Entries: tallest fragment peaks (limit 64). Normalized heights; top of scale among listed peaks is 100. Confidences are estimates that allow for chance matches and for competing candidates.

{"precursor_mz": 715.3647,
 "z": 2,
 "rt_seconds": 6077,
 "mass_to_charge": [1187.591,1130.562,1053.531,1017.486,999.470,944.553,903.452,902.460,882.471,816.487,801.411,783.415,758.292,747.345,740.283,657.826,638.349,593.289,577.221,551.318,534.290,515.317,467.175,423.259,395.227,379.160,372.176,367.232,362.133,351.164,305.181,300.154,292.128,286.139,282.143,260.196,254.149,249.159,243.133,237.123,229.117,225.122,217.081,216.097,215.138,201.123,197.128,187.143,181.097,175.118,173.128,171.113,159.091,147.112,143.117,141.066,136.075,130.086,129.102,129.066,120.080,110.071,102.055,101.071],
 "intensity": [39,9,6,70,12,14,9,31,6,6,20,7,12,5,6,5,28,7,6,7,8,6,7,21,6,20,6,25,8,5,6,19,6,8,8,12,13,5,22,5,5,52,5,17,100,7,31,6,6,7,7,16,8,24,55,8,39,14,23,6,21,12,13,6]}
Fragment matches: 147.112 (y1 +K), 260.196 (y2 +I), 423.259 (y3 +Y), 551.318 (y4 +Q), 638.349 (y5 +S), 801.411 (y6 +Y), 902.460 (y7 +T), 1017.486 (y8 +D), 1130.562 (y9 +I), 1187.591 (y10 +G), 243.133 (b2 +EL), 300.154 (b3 +G), 129.102 (y1-H2O), 130.086 (y1-NH3), 534.290 (y4-NH3), 999.470 (y8-H2O), 225.122 (b2-H2O), 282.143 (b3-H2O), 395.227 (b4-H2O), 102.055 (a1), 215.138 (a2), 143.117 (LG-CO internal), 171.113 (LG internal), 201.123 (ID-CO internal), 216.097 (SQ internal), 217.081 (DT internal), 229.117 (ID internal), 286.139 (GID internal), 292.128 (QY internal), 379.160 (YSQ internal), 467.175 (DTYS internal), 101.071 (Q immonium), 136.075 (Y immonium)
First choice: ELGIDTYSQYIK (0.99)
Modified residues: none
Theoretical neutral mass: 1428.7137 Da
Explained intensity: 73%
Bond coverage: 10 of 11
Protein's organism: Mytilus edulis
Precursor neutral mass: 1428.715 Da
Stretches of unproven order: E1-L2

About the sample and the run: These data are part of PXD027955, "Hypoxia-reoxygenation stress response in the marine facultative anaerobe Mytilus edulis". The sample is from Mytilus edulis. The digestion used trypsin. Spectrometer: Q Exactive.